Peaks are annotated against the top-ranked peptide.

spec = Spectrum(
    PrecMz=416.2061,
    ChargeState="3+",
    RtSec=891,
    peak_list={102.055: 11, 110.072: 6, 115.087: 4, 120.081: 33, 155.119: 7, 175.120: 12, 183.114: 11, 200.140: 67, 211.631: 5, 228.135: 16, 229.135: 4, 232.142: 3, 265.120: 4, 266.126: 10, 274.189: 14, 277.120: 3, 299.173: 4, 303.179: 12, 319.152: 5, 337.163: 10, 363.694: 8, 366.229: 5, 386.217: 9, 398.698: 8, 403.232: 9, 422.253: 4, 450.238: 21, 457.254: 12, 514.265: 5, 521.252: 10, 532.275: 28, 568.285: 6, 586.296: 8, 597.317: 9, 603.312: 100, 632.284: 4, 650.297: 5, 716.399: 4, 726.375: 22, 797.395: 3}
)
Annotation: y1 175.12 | y2 232.14 | y3 303.18 | y5 521.25 | y6 650.30 | b2 266.13 | b3 337.16 | b5 597.32 | b7 797.40 | y4-CH4SO 386.22 | y5-CH4SO 457.25 | y6-CH4SO 586.30 | y6-H2O 632.28 | b3-H2O 319.15 | Imm-E 102.06 | Imm-H 110.07 | Imm-F 120.08
Match: HQAIFEAM[+15.9949]AGR
ID confidence: very strong
Molecular formula: C53H83N17O16S
Monoisotopic mass: 1245.5924 Da
Source protein: Rubrerythrin (C3Y92_00590, A0A4P6HGD8)
Probably mixed in: NLAEEVR, 2+, precursor 415.72. Ions: b2 228.14 | y2 274.19 | b3 299.17 | y3 403.23 | y4 532.28 | y5 603.31 | y6 716.40

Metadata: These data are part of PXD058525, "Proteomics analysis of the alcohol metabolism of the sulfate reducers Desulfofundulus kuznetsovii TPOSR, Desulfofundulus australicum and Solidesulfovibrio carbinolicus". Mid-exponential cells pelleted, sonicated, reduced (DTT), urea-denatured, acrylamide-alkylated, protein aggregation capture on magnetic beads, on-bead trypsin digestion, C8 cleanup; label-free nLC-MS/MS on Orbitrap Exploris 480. Experimental condition: material: cells; genotype: wild type; treatment: electron donor: methanol; dose: 20 mM; medium: sulfate basal medium with cobalt and vitamin B12; time: mid-exponential phase. Protease for the digest: trypsin. The measurements used Orbitrap Exploris 480 as the mass spectrometer and HCD for fragmentation.